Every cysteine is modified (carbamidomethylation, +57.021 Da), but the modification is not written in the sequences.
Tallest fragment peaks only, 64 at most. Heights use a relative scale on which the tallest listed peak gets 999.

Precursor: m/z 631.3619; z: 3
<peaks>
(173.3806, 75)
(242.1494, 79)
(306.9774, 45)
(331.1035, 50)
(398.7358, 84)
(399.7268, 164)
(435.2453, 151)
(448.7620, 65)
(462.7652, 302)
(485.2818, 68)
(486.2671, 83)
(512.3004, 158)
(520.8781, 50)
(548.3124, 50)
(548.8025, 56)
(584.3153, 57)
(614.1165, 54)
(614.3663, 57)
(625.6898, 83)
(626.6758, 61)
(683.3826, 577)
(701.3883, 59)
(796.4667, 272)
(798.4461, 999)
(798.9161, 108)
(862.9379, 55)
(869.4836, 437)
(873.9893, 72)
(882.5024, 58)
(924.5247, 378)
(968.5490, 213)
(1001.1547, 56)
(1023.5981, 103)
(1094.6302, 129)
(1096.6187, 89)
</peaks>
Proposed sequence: VRDVGGVIQVAPSKGPGQK (almost certain)
Modified residues: none | Chemical formula: C82H142N26O25 | Theoretical neutral mass: 1891.0639 Da | Error: -0.0 ppm | Explained intensity: 83% | Cleavages seen: 9 of 18 | Source protein: Foldase protein PrsA (prsA, A0A0D8FUV8) | Position in protein: 309-327 | Observed mass: 1891.064 Da | Residues the ladder does not order: V1-G6, G15-K19
Labelled peaks: 486.2671 [y5], 614.3663 [y6], 701.3883 [y7], 798.4461 [y8], 399.7268 [y8^2], 869.4836 [y9], 435.2453 [y9^2], 968.5490 [y10], 1096.6187 [y11], 584.3153 [b6], 683.3826 [b7], 796.4667 [b8], 398.7358 [b8^2], 924.5247 [b9], 462.7652 [b9^2], 1023.5981 [b10], 512.3004 [b10^2], 1094.6302 [b11], 625.6898 [prec-NH3^3], 242.1494 [internal-IQ]

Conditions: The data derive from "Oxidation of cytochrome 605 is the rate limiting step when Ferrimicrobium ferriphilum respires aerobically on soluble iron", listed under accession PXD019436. Sample origin: Ferrimicrobium acidiphilum DSM 19497. Sample conditions: strain: DSM 19497; material: cells. Enzyme: trypsin. Measured on Orbitrap Fusion (HCD).